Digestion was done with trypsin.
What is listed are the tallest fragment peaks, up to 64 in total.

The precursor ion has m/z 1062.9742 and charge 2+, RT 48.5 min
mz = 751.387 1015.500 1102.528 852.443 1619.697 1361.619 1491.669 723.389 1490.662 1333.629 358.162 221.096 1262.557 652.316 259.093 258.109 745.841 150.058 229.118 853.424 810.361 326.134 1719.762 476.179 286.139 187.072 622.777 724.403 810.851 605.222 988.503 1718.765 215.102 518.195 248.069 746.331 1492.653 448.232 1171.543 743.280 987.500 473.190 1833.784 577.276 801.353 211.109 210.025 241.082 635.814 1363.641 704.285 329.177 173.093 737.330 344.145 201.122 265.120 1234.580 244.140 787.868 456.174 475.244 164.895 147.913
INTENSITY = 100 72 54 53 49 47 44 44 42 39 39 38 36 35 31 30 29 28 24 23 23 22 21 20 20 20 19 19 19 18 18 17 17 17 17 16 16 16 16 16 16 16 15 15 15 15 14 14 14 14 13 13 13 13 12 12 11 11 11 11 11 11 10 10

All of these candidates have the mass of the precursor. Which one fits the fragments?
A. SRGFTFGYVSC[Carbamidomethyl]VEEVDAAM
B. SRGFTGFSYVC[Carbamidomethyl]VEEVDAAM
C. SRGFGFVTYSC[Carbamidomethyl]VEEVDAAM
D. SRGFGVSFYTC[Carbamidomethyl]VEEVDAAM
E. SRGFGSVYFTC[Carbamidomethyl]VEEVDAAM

Option C: SRGFGFVTYSC[Carbamidomethyl]VEEVDAAM.

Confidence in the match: firm
Fragment ions: {"y1": 150.058, "DA internal": 187.072, "VT internal": 201.122, "VE-H2O internal": 211.109, "VD internal": 215.102, "y2": 221.096, "VE internal": 229.118, "EE-H2O internal": 241.082, "b2": 244.140, "SC[Carbamidomethyl] internal": 248.069, "DAA internal": 258.109, "EE internal": 259.093, "TY internal": 265.120, "VDA internal": 286.139, "EVD-H2O internal": 326.134, "EVD internal": 344.145, "VEE internal": 358.162, "b4": 448.232, "EEVD internal": 473.190, "SC[Carbamidomethyl]VE internal": 476.179, "b11-H2O(2+)": 622.777, "b6": 652.316, "a7": 723.389, "b13-NH3(2+)": 737.330, "b13(2+)": 745.841, "b7": 751.387, "b14-H2O(2+)": 801.353, "b14(2+)": 810.361, "b8": 852.443, "a9": 987.500, "a9 isotope": 988.503, "b9": 1015.500, "b10": 1102.528, "b11": 1262.557, "a12": 1333.629, "b12": 1361.619, "b13": 1490.662, "b13 isotope": 1491.669, "b14": 1619.697, "b15": 1718.765, "b15 isotope": 1719.762, "b16": 1833.784}